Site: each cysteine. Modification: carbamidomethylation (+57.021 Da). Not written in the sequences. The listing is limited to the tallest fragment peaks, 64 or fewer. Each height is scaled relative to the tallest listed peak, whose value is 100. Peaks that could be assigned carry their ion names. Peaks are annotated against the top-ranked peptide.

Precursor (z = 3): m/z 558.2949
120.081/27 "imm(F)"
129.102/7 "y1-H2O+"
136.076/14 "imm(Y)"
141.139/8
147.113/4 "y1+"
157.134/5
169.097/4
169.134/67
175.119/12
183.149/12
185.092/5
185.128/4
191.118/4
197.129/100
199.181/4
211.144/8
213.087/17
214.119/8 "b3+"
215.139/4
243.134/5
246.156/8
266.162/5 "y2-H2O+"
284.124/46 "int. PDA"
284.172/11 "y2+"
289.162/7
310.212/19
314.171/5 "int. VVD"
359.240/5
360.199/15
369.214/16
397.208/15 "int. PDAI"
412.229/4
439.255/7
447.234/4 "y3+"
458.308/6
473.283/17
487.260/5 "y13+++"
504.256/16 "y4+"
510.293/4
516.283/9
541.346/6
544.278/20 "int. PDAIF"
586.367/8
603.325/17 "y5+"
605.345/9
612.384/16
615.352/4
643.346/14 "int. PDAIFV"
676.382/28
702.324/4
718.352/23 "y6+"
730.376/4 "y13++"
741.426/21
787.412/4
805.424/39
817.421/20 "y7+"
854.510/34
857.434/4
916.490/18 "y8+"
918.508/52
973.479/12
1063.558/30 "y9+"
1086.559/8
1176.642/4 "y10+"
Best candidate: GGVPDAIFVVDVGYHK [0.99]
Theoretical neutral mass: 1671.8621 Da
Explained intensity: 34%
Bonds covered: 11 of 15
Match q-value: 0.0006
Taxon: Cupriavidus necator
Neutral mass: 1671.863 Da
Termini: one end was not made by the enzyme
Stretches of unproven order: G1-V3, P4-A6

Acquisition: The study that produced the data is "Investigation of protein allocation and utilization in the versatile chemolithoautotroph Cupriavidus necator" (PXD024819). The sample comes from Cupriavidus necator H16. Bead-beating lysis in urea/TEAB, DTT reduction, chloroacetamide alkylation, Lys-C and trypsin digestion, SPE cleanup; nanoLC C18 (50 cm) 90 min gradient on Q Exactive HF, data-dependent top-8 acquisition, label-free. Conditions of this sample: strain: H16 (DSM 428); genome: GCA_000009285.2; material: whole cells; setting: chemostat steady state; medium: minimal medium, ammonium limitation (fructose carbon source); dilution rate: 0.20 per hour. Enzymatic digestion was performed using trypsin. Data were collected with HCD fragmentation on Q Exactive HF.